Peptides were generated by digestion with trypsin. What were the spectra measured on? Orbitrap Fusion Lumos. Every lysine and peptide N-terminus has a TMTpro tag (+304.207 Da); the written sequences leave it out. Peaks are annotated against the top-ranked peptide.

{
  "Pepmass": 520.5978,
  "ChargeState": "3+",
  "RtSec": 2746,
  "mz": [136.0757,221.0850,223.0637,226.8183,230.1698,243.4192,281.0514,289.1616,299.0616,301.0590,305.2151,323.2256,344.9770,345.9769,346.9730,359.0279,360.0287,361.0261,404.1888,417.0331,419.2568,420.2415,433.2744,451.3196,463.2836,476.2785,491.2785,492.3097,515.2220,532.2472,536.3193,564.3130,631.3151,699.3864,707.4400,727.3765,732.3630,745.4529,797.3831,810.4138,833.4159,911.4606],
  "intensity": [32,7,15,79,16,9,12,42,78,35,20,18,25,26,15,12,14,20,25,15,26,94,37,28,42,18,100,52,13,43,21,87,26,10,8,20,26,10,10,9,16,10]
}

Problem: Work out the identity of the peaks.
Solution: 289.1616 [y(3) +GGR], 404.1888 [y(4) +D], 532.2472 [y(5) +Q], 631.3151 [y(6) +V], 732.3630 [y(7) +T], 833.4159 [y(8) +T], 433.2744 [b(2) +AG], 564.3130 [b(3) +M], 727.3765 [b(4) +Y], 515.2220 [y(5)-NH3], 810.4138 [b(5)-H2O], 911.4606 [b(6)-H2O], 536.3193 [a(3)], 699.3864 [a(4)], 136.0757 [Imm-Y], 305.2151 [tag ion]

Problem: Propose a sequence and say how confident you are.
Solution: AGMYTTVQDGGR
Confidence in the match: confident

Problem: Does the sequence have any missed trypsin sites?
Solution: None were missed.

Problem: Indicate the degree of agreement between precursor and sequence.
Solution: Calculation gives m/z 520.5984, hence an error of -1.2 ppm.